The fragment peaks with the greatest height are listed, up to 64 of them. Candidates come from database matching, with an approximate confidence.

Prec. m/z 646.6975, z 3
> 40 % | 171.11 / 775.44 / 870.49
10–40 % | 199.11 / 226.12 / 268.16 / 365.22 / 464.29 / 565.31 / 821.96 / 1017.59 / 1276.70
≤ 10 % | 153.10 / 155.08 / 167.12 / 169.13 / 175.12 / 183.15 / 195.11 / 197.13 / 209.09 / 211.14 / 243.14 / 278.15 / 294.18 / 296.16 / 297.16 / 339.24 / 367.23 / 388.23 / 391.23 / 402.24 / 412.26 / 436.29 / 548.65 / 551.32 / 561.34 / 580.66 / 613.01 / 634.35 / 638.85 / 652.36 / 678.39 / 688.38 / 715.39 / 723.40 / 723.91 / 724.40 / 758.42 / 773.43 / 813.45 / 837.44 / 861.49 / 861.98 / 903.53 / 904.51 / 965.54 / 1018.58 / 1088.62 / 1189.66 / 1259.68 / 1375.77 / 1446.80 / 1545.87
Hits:
1. TPPPVAVSTANKPIYINR: secure, 99%
Modifications: none | Molecular formula: C88H144N24O25 | Calculated monoisotopic mass: 1937.0734 Da | Error: -1.4 ppm | Matched intensity: 87% | Backbone bonds with an ion: 16 of 17 | Source protein: Protein ECM21 (ECM21, P38167) | Protein positions: 566-583 | Protein's organism: Saccharomyces cerevisiae | Stretches of unproven order: I16-N17
Peaks accounted for: 175.12 [y1]; 402.24 [y3]; 565.31 [y4]; 678.39 [y5]; 775.44 [y6]; 388.23 [y6++]; 903.53 [y7]; 1017.59 [y8]; 1088.62 [y9]; 1189.66 [y10]; 1276.70 [y11]; 638.85 [y11++]; 1375.77 [y12]; 688.38 [y12++]; 1446.80 [y13]; 723.91 [y13++]; 1545.87 [y14]; 773.43 [y14++]; 821.96 [y15++]; 870.49 [y16++]; 580.66 [y16+++]; 613.01 [y17+++]; 199.11 [b2]; 296.16 [b3]; 758.42 [y6-NH3]; 1259.68 [y11-NH3]; 715.39 [y13-NH3++]; 813.45 [y15-NH3++]; 861.49 [y16-H2O++]; 861.98 [y16-NH3++]; 278.15 [b3-H2O]; 171.11 [a2]; 268.16 [a3]; 167.12 [internal PP-CO]; 169.13 [internal PV-CO]; 183.15 [internal PI-CO]; 195.11 [internal PP]; 197.13 [internal PV]; 211.14 [internal PI]; 243.14 [internal NK]; 294.18 [internal PPV]; 339.24 [internal KPI]; 365.22 [internal PPVA]; 367.23 [internal PVAV]; 391.23 [internal PPPV]; 464.29 [internal PPVAV]; 551.32 [internal PPVAVS]; 561.34 [internal PPPVAV]

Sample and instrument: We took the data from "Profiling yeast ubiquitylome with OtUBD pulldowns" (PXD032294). Derived from Saccharomyces cerevisiae. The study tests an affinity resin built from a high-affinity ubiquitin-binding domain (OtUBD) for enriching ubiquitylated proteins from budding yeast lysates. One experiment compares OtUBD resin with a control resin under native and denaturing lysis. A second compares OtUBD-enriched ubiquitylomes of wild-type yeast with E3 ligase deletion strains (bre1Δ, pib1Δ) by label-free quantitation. Experimental condition: material: whole cell lysate, affinity pulldown eluate; medium: YPD; time: mid-exponential phase. Digestion protease: trypsin. Data were collected on Q Exactive.